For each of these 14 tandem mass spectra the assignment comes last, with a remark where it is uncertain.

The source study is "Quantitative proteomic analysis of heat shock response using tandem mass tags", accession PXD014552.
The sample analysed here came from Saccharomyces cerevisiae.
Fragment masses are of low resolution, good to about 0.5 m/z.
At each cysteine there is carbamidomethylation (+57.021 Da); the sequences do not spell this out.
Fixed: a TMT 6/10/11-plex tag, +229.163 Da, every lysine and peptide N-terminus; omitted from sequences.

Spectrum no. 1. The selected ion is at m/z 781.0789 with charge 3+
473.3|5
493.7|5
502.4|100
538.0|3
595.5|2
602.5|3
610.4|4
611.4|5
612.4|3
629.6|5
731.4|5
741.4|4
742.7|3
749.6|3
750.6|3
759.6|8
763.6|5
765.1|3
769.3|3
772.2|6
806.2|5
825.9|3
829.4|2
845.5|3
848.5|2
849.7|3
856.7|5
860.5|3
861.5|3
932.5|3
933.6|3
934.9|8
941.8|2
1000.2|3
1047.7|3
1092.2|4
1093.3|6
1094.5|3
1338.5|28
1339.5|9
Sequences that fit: no confident match

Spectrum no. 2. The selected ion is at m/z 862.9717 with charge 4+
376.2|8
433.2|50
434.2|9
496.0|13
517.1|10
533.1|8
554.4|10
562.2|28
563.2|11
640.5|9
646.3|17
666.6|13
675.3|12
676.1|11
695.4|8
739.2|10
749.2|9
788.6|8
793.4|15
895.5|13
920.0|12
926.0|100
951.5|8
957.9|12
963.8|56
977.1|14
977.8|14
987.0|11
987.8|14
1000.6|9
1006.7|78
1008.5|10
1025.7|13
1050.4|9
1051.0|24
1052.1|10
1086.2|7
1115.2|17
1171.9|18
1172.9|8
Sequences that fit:
* M[Oxidation]GVIFGTGVNGAFYDVVSDIEKLEGK | 0.99
Monoisotopic mass: 3447.8568 Da
Order not fixed by the main ion series: M1-V3, G6-T7, N10-G11, D15-V16, D19-E21
Ions assigned: y1 at 376.2, y2 at 433.2, y3 at 562.2, y4 at 675.3, y5^2 at 517.1, y8^2 at 695.4, y10^2 at 788.6, y12^2 at 895.5, y13^2 at 977.1, y14^2 at 1051.0, y15^2 at 1086.2, y17^2 at 1171.9, b3 at 533.1, b4 at 646.3, b5 at 793.4, b7 at 951.5, b8 at 1008.5, b9^2 at 554.4, b13^2 at 749.2, b17^2 at 987.0, y3 iso1 at 563.2

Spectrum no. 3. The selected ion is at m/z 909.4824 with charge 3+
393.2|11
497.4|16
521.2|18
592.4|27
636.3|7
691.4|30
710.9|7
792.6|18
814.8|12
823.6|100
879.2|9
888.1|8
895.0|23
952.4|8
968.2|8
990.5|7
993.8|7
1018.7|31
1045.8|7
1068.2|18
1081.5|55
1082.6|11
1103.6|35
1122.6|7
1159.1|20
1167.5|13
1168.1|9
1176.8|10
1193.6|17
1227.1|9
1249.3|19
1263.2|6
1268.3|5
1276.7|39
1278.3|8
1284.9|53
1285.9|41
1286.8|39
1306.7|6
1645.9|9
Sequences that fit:
* YQAVTCEPNQLAEKNFTVR | 0.99
Monoisotopic mass: 2725.4263 Da
Order not fixed by the main ion series: P8-Q10, N15-F16
Ions assigned: y5 at 636.3, y6 at 993.8, y6^2 at 497.4, y7 at 1122.6, y8 at 1193.6, y9 at 1306.7, y12 at 1645.9, y12^2 at 823.6, y13^2 at 888.1, y14^2 at 968.2, y15^2 at 1018.7, y16^2 at 1068.2, b1 at 393.2, b2 at 521.2, b3 at 592.4, b4 at 691.4, b5 at 792.6, b6 at 952.4, b7 at 1081.5, b10^2 at 710.9, b14^2 at 1045.8, b16^2 at 1176.8, b17^2 at 1227.1, b18^2 at 1276.7, y13-H2O^2 at 879.2, y12-H2O^2 or y12-NH3^2 at 814.8, y17^2 or b15^2 at 1103.6, y18-NH3^2 or y18-H2O^2 at 1159.1, y18^2 or b16-H2O^2 at 1167.5, b7 iso1 at 1082.6

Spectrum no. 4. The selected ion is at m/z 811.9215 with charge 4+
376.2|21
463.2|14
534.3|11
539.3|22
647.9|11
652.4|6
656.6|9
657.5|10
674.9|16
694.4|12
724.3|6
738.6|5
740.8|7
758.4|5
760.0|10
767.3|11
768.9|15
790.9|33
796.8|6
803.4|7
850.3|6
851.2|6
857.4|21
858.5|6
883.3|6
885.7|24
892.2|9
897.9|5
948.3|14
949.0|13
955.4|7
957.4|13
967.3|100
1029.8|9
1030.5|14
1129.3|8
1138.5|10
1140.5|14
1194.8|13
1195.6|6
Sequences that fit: no reliable match

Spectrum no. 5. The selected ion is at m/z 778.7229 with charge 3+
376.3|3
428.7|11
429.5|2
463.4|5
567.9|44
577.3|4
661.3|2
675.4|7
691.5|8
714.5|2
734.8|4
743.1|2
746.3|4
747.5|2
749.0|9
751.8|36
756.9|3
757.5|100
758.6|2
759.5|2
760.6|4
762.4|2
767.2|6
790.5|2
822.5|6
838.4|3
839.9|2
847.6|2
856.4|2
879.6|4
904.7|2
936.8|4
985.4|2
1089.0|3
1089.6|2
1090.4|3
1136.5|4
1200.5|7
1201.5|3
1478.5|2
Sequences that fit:
* IRQNDYDSQFM[Oxidation]NNSK | 0.99
Monoisotopic mass: 2333.1476 Da
Order not fixed by the main ion series: I1-D5, Y6-D7, S8-Q9
Ions assigned: y1 at 376.3, y2 at 463.4, y3 at 577.3, y4 at 691.5, y6 at 985.4, y8 at 1200.5, b5 at 856.4, b5^2 at 428.7, b7^2 at 567.9, b9^2 at 675.4, b10^2 at 749.0, b11^2 at 822.5, b12^2 at 879.6, y8 iso1 at 1201.5

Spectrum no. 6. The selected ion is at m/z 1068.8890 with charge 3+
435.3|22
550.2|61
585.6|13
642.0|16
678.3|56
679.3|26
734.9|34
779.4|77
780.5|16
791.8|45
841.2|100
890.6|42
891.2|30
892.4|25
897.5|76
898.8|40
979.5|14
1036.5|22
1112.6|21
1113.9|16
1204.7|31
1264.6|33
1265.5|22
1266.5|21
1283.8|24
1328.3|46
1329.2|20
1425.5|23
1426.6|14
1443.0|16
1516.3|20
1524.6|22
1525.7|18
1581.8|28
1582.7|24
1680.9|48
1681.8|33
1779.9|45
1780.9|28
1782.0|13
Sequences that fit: none found

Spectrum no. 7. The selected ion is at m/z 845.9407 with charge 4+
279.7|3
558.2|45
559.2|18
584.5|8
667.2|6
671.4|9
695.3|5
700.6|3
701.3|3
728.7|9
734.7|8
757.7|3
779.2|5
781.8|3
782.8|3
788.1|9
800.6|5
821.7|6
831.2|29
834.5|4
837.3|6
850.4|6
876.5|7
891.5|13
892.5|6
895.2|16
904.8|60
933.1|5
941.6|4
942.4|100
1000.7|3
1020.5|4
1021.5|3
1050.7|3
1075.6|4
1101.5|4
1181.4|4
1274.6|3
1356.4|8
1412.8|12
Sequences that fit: unidentified

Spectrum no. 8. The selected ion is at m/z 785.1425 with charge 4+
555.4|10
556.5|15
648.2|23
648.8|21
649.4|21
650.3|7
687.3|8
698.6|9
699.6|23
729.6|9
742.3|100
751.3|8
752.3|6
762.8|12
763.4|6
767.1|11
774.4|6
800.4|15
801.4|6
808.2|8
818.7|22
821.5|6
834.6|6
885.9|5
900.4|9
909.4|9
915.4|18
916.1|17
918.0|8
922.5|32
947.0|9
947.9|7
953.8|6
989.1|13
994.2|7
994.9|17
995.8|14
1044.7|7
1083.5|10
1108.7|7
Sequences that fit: unassigned

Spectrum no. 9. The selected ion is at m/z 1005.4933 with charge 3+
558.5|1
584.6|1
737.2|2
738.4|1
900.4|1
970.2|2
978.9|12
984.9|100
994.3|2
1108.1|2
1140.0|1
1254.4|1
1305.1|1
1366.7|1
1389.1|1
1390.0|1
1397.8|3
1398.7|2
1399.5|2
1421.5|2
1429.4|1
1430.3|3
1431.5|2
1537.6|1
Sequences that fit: no confident match

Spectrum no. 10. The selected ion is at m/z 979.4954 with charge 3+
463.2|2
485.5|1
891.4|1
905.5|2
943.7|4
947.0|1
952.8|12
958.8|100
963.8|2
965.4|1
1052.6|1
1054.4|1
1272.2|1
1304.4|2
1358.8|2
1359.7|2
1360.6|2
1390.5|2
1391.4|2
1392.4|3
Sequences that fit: none found

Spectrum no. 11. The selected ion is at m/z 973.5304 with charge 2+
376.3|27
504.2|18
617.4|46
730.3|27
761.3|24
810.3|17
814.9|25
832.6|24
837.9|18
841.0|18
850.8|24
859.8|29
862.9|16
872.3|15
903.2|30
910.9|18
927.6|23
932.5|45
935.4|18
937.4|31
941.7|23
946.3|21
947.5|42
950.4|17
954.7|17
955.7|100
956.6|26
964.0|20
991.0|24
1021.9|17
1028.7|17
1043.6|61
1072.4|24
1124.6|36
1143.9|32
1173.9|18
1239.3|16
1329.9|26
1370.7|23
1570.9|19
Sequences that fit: no reliable match

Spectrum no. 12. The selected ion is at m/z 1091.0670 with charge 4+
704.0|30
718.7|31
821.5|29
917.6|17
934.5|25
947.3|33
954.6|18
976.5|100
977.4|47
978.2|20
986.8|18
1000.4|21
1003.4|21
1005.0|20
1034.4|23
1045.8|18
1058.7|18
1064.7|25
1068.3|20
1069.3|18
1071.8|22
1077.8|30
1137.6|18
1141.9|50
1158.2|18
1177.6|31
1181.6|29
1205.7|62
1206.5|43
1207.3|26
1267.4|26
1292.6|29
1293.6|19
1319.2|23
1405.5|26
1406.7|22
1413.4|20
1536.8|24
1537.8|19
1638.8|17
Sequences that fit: none found

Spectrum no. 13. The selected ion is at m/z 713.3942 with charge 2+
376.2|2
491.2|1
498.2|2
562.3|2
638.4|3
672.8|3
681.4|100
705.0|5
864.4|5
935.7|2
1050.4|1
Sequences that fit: unassigned

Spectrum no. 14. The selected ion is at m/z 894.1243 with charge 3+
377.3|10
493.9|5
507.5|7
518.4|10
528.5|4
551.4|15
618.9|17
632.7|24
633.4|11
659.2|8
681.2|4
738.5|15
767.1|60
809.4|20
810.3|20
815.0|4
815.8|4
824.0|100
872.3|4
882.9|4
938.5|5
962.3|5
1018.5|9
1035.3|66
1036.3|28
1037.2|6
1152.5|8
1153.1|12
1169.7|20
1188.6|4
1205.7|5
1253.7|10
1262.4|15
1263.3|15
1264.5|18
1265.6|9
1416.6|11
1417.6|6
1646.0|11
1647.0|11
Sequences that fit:
* IGQKESYPNGIPQCGTDAMR | 0.99
Monoisotopic mass: 2679.3515 Da
Order not fixed by the main ion series: G2-Q3, K4-S6, P8-N9, Q13-D17, A18-M19
Ions assigned: y3 at 377.3, y8 at 938.5, y9 at 1035.3, y9^2 at 518.4, y11 at 1205.7, y13 at 1416.6, y19^2 at 1169.7, b3 at 528.5, b6^2 at 551.4, b7 at 1264.5, b7^2 at 632.7, b9^2 at 738.5, b10^2 at 767.1, b11 at 1646.0, b11^2 at 824.0, b12^2 at 872.3, b17^2 at 1152.5, b19^2 at 1253.7, y9-NH3 at 1018.5, y9 iso1 at 1036.3, b7 iso1 at 1265.6, y13 iso1 at 1417.6, b11 iso1 at 1647.0